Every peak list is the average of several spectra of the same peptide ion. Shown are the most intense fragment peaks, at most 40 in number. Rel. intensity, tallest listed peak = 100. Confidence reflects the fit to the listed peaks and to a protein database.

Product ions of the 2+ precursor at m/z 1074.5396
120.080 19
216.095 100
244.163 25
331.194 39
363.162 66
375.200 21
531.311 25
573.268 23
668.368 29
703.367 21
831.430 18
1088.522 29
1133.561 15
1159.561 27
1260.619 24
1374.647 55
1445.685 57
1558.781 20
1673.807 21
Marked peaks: [(244.16, "y2+"), (331.19, "y3+"), (531.31, "y5+"), (668.37, "y6+"), (831.43, "y7+"), (1088.52, "y9+"), (1159.56, "y10+"), (1260.62, "y11+"), (1374.65, "y12+"), (1445.69, "y13+"), (1558.78, "y14+"), (216.10, "b2+"), (363.16, "b3+"), (703.37, "b6+"), (573.27, "b5-NH3+"), (375.20, "int FLN"), (120.08, "imm F")]
Match: SQFLNLANTAEQYHSISPK
Assignment confidence: almost certain
Chemical formula: C95H146N26O31
Backbone bonds with an ion: 13 of 18
From protein: Phosphoenolpyruvate carboxylase (ppc, P00864)
Organism: Escherichia coli
Residues the ladder does not order: S1-Q2, L4-N5, E11-Q12, S15-I16, P18-K19

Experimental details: The biological material was derived from Escherichia coli. Fragmentation was done with HCD.